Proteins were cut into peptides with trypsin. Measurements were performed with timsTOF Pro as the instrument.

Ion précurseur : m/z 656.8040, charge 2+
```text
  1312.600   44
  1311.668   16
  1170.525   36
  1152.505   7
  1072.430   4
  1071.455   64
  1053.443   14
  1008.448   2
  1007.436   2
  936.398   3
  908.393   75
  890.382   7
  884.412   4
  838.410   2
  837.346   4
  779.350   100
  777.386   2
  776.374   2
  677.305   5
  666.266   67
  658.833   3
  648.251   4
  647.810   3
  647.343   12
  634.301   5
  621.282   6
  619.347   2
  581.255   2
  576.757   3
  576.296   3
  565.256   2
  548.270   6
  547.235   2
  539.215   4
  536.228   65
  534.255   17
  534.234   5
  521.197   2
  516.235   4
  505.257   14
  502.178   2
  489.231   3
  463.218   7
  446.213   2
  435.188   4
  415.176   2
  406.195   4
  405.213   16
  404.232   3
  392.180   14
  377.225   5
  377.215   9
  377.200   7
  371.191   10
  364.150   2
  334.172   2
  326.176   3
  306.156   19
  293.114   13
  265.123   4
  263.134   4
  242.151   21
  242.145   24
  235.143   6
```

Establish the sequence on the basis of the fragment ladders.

The precursor appears at m/z 656.8040 with charge 2+; its neutral mass is 1311.593 Da.

y ladder, read from the C-terminal end, beginning with water plus a proton (19.018):
y2 306.156: +287.138 = a gap, perhaps M + R, or T + W
y3 377.200: +71.044 = A
y5 666.266: +289.066 = a gap, perhaps C(+57.02) + E
y6 779.350: +113.084 = L/I
y7 908.393: +129.043 = E
y8 1071.455: +163.062 = Y
y9 1170.525: +99.070 = V
Delta (MH+ - last y): 142.08 = tentatively A + A

We read the b series from the N-terminus, starting from a proton (1.007):
b? 242.151: +241.144 = a gap, perhaps L/I + Q
b? 405.213: +163.062 = Y
b? 534.255: +129.042 = E
b? 647.343: +113.088 = L/I
b? 776.374: +129.031 = E
b? 936.398: +160.024 = C(+57.02)
b? 1007.436: +71.038 = A
Mass difference, last b ion to MH+ minus H2O: 287.15 = a gap, perhaps M + R

The steps fix (142.08 Da)VYELEC[Carbamidomethyl]A(287.138 Da), where a mass stands for residues that they leave open. L stands for leucine or isoleucine, which have the same mass.

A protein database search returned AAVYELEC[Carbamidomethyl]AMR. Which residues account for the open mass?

142.08: AA, 142.074 by calculation
287.138: MR, 287.142 by calculation
Whole peptide: calculated 1311.595 Da, measured 1311.593.

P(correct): 99%
Peak identities: 306.16 y2 | 377.20 y3 | 666.27 y5 | 779.35 y6 | 908.39 y7 | 1071.46 y8 | 536.23 y8^2+ | 1170.53 y9 | 621.28 y10^2+ | 242.15 b3 | 405.21 b4 | 534.26 b5 | 647.34 b6 | 776.37 b7 | 936.40 b8 | 1007.44 b9 | 648.25 y5-H2O | 890.38 y7-H2O | 1053.44 y8-H2O | 1152.51 y9-H2O | 576.76 y9-H2O^2+ | 516.24 b5-H2O | 377.22 a4 | 619.35 a6 | 647.81 prec-H2O^2+ | 1312.60 prec | 293.11 int. YE | 392.18 int. VYE | 406.20 int. YEL | 463.22 int. AVYE | 1008.45 b9 isotope